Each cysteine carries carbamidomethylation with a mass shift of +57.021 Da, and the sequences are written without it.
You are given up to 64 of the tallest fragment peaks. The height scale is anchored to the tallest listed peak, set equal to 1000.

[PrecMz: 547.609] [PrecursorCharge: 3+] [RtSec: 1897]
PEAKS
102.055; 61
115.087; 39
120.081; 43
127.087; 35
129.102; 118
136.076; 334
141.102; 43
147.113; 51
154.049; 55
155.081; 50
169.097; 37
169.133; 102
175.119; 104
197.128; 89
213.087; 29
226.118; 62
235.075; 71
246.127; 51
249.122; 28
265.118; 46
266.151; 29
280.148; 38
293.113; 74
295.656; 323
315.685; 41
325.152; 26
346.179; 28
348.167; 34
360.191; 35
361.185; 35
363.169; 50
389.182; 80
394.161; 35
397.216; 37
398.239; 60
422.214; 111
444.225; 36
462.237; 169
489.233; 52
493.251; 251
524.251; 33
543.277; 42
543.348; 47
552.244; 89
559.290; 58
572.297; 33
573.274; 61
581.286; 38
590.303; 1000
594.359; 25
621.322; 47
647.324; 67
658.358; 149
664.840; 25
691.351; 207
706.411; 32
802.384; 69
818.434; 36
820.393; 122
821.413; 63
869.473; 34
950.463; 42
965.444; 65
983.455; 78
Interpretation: SM[Oxidation]KVPVYETPAGW[Trp->Kynurenin]R
Confidence in the match: probable, 90%
Cleavages seen: 11 of 13
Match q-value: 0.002
From protein: Phosphoglucomutase-like protein 5 (PGM5, Q15124)
Protein positions: 352-365
Residues the ladder does not order: S1-M2, G12-W13
Labelled peaks: 175.119 [y1], 422.214 [y3], 493.251 [y4], 590.303 [y5], 295.656 [y5^2], 691.351 [y6], 346.179 [y6^2], 820.393 [y7], 983.455 [y8], 235.075 [b2], 363.169 [b3], 462.237 [b4], 559.290 [b5], 280.148 [b5^2], 658.358 [b6], 821.413 [b7], 950.463 [b8], 348.167 [y2-17], 573.274 [y5-17], 802.384 [y7-18], 965.444 [y8-18], 581.286 [y10-18^2], 398.239 [b4-64], 444.225 [b4-18], 594.359 [b6-64], 141.102 [int PA-28], 169.097 [int PA], 169.133 [int VP-28], 197.128 [int VP], 226.118 [int PAG], 265.118 [int YE-28], 293.113 [int YE], 360.191 [int PVY], 394.161 [int YET], 489.233 [int PVYE], 102.055 [Imm-E], 136.076 [Imm-Y]

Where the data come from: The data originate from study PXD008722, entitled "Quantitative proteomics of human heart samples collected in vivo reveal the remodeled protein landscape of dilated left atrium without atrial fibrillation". Source organism: Homo sapiens. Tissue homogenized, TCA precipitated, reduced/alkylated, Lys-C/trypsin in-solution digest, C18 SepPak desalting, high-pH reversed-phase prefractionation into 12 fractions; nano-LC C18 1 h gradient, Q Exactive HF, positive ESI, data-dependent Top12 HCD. Sample conditions: material: right atrium biopsy; clinical group: mitral valve regurgitation; fraction: 2. The protease here was trypsin. Fragmented by HCD.